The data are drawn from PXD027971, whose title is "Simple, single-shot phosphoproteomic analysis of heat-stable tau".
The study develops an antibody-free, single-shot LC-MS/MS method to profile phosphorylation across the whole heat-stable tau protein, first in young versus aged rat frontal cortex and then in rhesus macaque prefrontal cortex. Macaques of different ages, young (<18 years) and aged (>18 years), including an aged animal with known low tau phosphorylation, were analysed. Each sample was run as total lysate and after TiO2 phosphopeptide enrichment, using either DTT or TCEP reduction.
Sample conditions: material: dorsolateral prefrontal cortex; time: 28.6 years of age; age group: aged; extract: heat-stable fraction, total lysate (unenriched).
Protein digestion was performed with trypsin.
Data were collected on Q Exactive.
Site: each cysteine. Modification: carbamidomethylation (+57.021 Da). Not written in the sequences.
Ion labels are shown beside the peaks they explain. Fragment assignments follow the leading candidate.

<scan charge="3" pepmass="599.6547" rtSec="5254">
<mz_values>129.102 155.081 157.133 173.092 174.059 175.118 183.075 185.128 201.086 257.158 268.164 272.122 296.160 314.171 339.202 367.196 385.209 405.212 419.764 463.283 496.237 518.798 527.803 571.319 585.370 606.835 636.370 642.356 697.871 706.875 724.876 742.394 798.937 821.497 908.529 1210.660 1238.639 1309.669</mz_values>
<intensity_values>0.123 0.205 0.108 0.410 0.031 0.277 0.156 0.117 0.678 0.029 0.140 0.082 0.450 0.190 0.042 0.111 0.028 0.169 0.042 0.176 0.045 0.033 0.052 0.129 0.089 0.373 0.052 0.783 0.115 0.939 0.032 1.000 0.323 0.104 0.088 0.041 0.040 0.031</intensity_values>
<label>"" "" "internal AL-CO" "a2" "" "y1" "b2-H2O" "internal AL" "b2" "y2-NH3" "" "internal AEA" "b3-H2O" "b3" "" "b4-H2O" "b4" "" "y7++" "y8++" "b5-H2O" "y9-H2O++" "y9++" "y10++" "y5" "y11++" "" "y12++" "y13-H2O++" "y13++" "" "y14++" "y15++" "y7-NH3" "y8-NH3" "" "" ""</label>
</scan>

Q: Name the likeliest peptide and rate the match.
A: EALAEAASESPRPTLVR, probability 0.99

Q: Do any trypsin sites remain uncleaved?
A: Zero missed sites.

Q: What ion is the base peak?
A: The ion y14++ accounts for m/z 742.394: the last 14 residues (AEAASESPRPTLVR), charge 2+.